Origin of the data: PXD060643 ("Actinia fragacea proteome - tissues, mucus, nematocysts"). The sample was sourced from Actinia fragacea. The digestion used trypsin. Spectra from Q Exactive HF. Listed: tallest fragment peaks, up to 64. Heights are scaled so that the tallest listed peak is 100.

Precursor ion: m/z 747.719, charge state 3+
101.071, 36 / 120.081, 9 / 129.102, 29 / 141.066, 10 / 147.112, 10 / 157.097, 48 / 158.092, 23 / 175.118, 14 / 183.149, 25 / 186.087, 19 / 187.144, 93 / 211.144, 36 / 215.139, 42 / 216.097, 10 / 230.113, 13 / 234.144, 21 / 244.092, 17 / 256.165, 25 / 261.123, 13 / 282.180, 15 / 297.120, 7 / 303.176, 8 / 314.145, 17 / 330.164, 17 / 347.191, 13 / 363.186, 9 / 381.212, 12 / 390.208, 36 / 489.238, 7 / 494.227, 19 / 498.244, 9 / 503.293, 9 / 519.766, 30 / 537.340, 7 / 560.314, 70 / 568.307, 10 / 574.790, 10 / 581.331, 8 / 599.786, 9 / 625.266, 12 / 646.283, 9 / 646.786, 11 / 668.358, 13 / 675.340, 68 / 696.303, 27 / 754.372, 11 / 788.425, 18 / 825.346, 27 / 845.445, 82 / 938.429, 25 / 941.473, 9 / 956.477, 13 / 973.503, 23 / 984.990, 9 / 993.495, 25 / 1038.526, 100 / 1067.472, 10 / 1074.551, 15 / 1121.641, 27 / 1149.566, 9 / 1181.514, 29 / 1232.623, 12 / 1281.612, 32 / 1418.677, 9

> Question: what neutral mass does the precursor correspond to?
With 1.00728 as the proton mass, (m/z − 1.00728) × 3 = 2240.135 Da.

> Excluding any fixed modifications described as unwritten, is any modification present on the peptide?
None.

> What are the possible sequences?
GVVPLAGTQGEGTTQGLDGLSQR - 0.99

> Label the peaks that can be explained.
immonium Q (101.071), a2+ (129.102), b2+ (157.097), y1-NH3+ (158.092), y1+ (175.118), internal AGT (230.113), internal GEG (244.092), b3+ (256.165), internal PLA (282.180), y2+ (303.176), y3+ (390.208), y4+ (503.293), b6+ (537.340), y5+ (560.314), internal PLAGTQ (568.307), y6+ (675.340), y7+ (788.425), y8+ (845.445), y9-NH3+ (956.477), y9+ (973.503), y20-NH3++ (984.990), y20++ (993.495), y10+ (1074.551), y12+ (1232.623), y14+ (1418.677)